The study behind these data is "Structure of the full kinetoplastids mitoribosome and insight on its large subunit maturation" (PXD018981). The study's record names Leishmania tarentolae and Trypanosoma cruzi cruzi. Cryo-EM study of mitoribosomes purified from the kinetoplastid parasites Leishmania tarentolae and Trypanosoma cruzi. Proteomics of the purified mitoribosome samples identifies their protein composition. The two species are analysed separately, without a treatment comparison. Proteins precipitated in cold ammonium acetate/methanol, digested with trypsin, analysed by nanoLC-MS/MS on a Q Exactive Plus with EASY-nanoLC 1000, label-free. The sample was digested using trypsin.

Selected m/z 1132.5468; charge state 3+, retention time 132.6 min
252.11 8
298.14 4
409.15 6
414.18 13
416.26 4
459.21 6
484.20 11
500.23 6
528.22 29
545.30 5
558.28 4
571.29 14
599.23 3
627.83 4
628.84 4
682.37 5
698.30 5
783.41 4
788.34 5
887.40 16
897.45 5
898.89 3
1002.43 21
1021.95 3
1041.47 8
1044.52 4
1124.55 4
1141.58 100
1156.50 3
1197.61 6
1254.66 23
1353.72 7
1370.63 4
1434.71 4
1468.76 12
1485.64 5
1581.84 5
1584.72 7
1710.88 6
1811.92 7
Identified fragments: y(3) at 416.26 | y(4) at 545.30 | y(5) at 682.37 | y(6) at 783.41 | y(7) at 897.45 | y(8) at 1044.52 | y(9) at 1141.58 | y(9)^2 at 571.29 | y(10) at 1254.66 | y(10)^2 at 627.83 | y(11) at 1353.72 | y(12) at 1468.76 | y(13) at 1581.84 | y(14) at 1710.88 | y(15) at 1811.92 | y(21)^2 at 1197.61 | y(25)^2 at 1434.71 | b(3) at 414.18 | b(4) at 528.22 | b(6) at 788.34 | b(7) at 887.40 | b(8) at 1002.43 | b(13) at 1485.64 | b(18)^2 at 1021.95 | y(9)-NH3 at 1124.55 | b(16)-H2O^2 at 898.89 | a(4) at 500.23 | internal HN at 252.11 | internal TELD at 459.21 | internal PDGVD at 484.20
Shortlist:
* FEHNPYVDPDGVDVTELDVLPFNTHEQIR, probability 99%
Modified residues: none
Chemical formula: C152H223N39O50
Precursor mass error: +2.3 ppm
Share of listed intensity explained: 88%
Cleavages seen: 19 of 28
Precursor neutral mass: 3394.619 Da
Residues whose order the peaks leave open: F1-H3, P5-Y6, P9-D13, Q27-R29